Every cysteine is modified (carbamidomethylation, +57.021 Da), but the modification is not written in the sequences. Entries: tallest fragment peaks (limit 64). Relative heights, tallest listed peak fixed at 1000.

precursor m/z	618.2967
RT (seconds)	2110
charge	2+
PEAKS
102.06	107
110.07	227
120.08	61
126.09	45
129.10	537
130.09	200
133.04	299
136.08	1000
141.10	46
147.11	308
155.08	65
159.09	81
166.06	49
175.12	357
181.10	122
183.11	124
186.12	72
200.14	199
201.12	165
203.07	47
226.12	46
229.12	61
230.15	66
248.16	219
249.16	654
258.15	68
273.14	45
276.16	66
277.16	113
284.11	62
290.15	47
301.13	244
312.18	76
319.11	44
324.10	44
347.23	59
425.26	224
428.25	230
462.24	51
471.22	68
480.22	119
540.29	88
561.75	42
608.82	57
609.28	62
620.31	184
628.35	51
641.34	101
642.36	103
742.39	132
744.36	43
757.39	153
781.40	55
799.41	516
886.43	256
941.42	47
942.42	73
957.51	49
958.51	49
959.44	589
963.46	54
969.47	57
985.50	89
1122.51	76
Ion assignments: y1 +R at 175.12; y2 +H at 312.18; y3 +L at 425.26; y4 +D at 540.29; y5 +T at 641.34; y6 +T at 742.39; y7 +G at 799.41; y8 +C at 959.44; y8^2 at 480.22; y9 +Y at 1122.51; y9^2 at 561.75; b2 +LY at 277.16; y7-18 at 781.40; y8-18 at 941.42; y8-17 at 942.42; y8-18^2 at 471.22; a2 at 249.16; DL-28 internal at 201.12; DL internal at 229.12; CGT internal at 319.11; YC internal at 324.10; imm. H at 110.07; imm. C(cam) at 133.04; imm. Y at 136.08
Candidate peptides:
* LYCGTTDLHR, probability 0.99
Modifications: only the fixed ones
Monoisotopic mass: 1234.5765 Da
Mass error: +1.9 ppm
Protein match: serine C-palmitoyltransferase (LCB2, Q5AKV0)
Neutral mass: 1234.579 Da

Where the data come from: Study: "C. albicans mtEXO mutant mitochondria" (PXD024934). Derived from Candida albicans. Cleaved with trypsin. The instrument was LTQ Orbitrap Elite, and the fragmentation method was HCD.